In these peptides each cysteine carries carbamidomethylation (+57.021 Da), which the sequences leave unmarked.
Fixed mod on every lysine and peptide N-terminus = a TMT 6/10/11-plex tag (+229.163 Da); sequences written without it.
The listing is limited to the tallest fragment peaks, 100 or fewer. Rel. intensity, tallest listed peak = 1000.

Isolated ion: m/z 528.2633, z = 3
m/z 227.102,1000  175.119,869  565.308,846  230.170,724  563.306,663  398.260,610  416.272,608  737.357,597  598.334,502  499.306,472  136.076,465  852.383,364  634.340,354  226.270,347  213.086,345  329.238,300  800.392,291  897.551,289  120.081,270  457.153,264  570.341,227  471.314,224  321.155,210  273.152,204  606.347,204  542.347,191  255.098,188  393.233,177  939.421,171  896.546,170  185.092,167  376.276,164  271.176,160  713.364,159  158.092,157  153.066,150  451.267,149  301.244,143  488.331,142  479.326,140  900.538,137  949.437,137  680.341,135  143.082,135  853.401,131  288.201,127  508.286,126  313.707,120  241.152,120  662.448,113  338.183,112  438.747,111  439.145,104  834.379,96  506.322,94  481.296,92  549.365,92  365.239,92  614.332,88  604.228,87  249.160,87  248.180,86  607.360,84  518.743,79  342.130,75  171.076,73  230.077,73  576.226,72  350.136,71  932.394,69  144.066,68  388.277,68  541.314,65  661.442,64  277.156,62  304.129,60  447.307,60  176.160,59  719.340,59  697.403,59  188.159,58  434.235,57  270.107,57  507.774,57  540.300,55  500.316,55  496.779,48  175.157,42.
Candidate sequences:
#1 VSM(+15.99)APDGN(+0.98)GGLYR (99%)
Molecular formula: C64[13C]4H108N17[15N]O23S; Error: +1.3 ppm; Share of listed intensity explained: 53%; Bonds covered: 12 of 12; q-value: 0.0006; From protein: UDP-N-acetylhexosamine pyrophosphorylase (UAP1, Q16222); Protein's organism: Homo sapiens; Measured neutral mass: 1581.768 Da; Stretches of unproven order: none
Peak assignments: imm(Y) = 136.076 | y1-NH3 = 158.092 | y1 = 175.119 | int(PD-CO) = 185.092 | int(PD) = 213.086 | int(GN(+0.98)G) = 230.077 | intact tag = 230.170 | int(LY-CO) = 249.160 | int(PDG) = 270.107 | int(LY) = 277.156 | a1 = 301.244 | y2-NH3 = 321.155 | b1 = 329.238 | y2 = 338.183 | a2 = 388.277 | b2-H2O = 398.260 | b2 = 416.272 | y3-NH3 = 434.235 | y3 = 451.267 | b3-CH4SO = 499.306 | y4 = 508.286 | b3 = 563.306 | y5 = 565.308 | b4-CH4SO = 570.341 | a4 = 606.347 | b4 = 634.340 | y6 = 680.341 | y7 = 737.357 | y8-H2O = 834.379 | y8 = 852.383 | y9 = 949.437

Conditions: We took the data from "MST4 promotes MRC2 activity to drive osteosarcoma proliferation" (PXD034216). The biological material was derived from Homo sapiens. The study examines how the kinase MST4 drives osteosarcoma cell proliferation. SaOS-2 osteosarcoma cells overexpressing MST4 were compared with empty-vector control cells (three dish replicates each) by TMT-labelled quantitative proteomics, with follow-up PRM validation and siRNA knockdown of candidate proteins. Sample conditions: strain: SaOS-2; material: osteosarcoma cells; tmt mix: MST4 overexpression and empty vector control, three replicates each. The proteins had been digested by trypsin. Spectra from Orbitrap Fusion, fragmentation method HCD.